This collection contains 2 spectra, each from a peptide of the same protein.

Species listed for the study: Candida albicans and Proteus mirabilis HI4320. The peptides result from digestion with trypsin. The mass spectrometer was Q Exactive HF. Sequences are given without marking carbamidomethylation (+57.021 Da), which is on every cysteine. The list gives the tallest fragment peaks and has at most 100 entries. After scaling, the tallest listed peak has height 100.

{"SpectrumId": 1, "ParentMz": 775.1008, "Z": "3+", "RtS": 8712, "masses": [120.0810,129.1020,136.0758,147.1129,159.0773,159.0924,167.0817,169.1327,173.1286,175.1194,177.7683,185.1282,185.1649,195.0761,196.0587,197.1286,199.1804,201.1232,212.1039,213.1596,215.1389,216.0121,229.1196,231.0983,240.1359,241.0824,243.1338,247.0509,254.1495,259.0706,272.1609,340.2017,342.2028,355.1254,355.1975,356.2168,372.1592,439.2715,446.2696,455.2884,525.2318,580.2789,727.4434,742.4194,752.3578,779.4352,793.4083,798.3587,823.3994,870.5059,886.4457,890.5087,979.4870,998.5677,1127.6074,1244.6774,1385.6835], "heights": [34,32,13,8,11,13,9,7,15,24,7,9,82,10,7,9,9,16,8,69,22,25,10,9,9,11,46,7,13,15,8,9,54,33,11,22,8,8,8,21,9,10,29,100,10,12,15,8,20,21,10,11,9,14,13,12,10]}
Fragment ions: 175.1194 = y1; 446.2696 = y4; 742.4194 = y7; 870.5059 = y8; 998.5677 = y9; 1127.6074 = y10; 1385.6835 = y12; 793.4083 = y14^2; 213.1596 = b2; 342.2028 = b3; 455.2884 = b4; 185.1649 = a2; 159.0773 = internal-AS; 173.1286 = internal-SL-CO; 185.1282 = internal-LA; 197.1286 = internal-IT-H2O; 201.1232 = internal-SL; 215.1389 = internal-IT; 243.1338 = internal-LE; 254.1495 = internal-LAS-H2O; 272.1609 = internal-LAS; 356.2168 = internal-LEL
Possible peptides:
  VLELVLASLEEEQKPQAGITR (confidence 99%)

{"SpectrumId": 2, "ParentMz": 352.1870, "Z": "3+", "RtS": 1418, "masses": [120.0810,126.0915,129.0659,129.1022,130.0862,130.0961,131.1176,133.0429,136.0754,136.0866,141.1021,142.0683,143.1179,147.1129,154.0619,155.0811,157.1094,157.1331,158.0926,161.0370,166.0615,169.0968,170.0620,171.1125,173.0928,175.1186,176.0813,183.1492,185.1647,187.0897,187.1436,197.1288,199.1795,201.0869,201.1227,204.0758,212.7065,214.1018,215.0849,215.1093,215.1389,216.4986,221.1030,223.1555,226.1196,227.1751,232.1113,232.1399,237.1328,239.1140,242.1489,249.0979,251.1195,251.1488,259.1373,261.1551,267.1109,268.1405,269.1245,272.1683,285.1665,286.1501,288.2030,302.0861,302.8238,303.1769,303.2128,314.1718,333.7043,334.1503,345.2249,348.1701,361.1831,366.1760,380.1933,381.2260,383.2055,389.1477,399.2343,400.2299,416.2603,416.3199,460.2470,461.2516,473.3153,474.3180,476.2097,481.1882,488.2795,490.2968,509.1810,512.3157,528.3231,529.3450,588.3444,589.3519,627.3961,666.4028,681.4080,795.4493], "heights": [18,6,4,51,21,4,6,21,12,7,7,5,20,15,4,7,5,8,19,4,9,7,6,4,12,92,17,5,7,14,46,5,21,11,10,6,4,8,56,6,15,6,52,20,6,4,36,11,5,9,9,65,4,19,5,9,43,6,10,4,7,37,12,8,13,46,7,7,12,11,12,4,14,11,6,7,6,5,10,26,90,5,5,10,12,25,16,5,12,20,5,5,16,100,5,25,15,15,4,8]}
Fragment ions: 175.1186 = y1; 303.1769 = y2; 416.2603 = y3; 529.3450 = y4; 666.4028 = y5; 333.7043 = y5^2; 795.4493 = y6; 389.1477 = b3; 157.1094 = y1-H2O; 158.0926 = y1-NH3; 285.1665 = y2-H2O; 286.1501 = y2-NH3; 399.2343 = y3-NH3; 512.3157 = y4-NH3; 133.0429 = a1; 232.1113 = a2; 366.1760 = internal-VEH; 380.1933 = internal-EHL
Possible peptides:
  CVEHLLQR (confidence 99%)

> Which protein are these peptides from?
Fructose repressor (Catabolite repressor/activator) (LacI-family transcriptional regulator) (fruR, B4F121, Proteus mirabilis).

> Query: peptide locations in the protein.
CVEHLLQR (109-116), VLELVLASLEEEQKPQAGITR (300-320).

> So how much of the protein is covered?
29/335 residues (9%).